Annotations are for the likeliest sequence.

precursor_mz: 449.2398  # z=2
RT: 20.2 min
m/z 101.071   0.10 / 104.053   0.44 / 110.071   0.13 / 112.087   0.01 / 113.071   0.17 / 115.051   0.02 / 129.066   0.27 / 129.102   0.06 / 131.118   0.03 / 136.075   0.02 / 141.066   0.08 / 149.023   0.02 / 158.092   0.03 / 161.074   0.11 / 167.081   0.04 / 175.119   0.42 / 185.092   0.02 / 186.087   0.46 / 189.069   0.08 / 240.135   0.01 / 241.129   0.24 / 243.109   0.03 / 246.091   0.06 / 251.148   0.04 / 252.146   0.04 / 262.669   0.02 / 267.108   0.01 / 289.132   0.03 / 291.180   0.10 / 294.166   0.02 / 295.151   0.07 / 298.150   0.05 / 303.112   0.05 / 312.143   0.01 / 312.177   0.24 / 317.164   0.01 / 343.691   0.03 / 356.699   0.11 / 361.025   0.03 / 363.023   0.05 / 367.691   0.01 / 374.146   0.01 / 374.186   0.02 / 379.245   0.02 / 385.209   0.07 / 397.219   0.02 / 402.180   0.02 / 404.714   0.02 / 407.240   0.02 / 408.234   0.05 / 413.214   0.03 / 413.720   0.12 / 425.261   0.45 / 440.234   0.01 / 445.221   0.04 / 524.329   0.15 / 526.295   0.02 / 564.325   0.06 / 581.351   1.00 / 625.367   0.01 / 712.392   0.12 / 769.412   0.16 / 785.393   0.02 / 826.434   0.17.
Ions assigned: 101.071 [a2], 104.053 [imm. M], 110.071 [imm. H], 112.087 [imm. R-NH3], 115.051 [internal-GG], 129.066 [b2], 158.092 [a3], 161.074 [internal-GM-CO], 175.119 [y1], 186.087 [b3], 189.069 [internal-GM], 246.091 [internal-GGM], 251.148 [internal-LH], 262.669 [y4++], 291.180 [y5++], 294.166 [y2-H2O], 295.151 [y2-NH3], 303.112 [internal-GGMG], 312.177 [y2], 356.699 [y6++], 374.146 [b5], 385.209 [y7++], 407.240 [internal-GVLH], 408.234 [y3-NH3], 413.720 [y8++], 425.261 [y3], 440.234 [precursor-H2O++], 524.329 [y4], 564.325 [y5-NH3], 581.351 [y5], 712.392 [y6], 769.412 [y7], 826.434 [y8]
Assignment: AGGMGVLHR
Match confidence: 99%
Mods: none
Precursor neutral mass: 896.465 Da

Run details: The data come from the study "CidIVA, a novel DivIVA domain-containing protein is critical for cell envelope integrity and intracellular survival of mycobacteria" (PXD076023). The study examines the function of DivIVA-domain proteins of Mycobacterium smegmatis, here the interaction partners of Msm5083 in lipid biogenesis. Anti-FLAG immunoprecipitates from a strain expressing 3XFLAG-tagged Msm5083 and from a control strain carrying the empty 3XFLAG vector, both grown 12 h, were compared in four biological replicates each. Recorded for this sample: organism: Mycobacterium smegmatis; material: cell lysate immunoprecipitate; treatment: anti-FLAG pull-down; time: 12 h growth. Digest: trypsin. MS/MS on orbitrap, fragmentation by HCD.